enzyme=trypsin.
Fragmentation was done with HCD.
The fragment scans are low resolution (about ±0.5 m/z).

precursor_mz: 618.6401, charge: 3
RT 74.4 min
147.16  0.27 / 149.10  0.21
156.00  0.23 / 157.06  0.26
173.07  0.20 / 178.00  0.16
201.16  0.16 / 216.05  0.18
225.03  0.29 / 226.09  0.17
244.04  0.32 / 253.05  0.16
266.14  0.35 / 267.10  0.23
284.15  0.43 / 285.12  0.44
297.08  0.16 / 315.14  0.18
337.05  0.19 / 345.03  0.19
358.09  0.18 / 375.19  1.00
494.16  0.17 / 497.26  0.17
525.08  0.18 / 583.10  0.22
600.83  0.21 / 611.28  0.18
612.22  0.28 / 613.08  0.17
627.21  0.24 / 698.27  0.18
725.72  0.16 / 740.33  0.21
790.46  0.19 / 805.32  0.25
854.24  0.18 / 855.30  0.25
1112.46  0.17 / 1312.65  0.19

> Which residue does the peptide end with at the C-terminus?
K, lysine.

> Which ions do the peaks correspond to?
* 147.16 = y1 +K
* 284.15 = y2 +H
* 627.21 = y5 +DLD
* 740.33 = y6 +L
* 1112.46 = y9 +EDK
* 1312.65 = y11 +SL
* 725.72 = y12(2+) +H
* 315.14 = b5(2+)
* 266.14 = y2-18
* 611.28 = b5-18
* 612.22 = b5-17
* 494.16 = b8(2+) or y4-18

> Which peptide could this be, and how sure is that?
1. QEFHSLEDKLDLDHK | firm

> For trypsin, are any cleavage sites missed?
Uncut after K9; total 1.

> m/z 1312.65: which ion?
The signal at m/z 1312.65 is annotated y11: the last 11 residues (SLEDKLDLDHK), charge 1+.

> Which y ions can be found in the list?
y1, y2, y5, y6, y9, y11 and y12.

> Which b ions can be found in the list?
b5.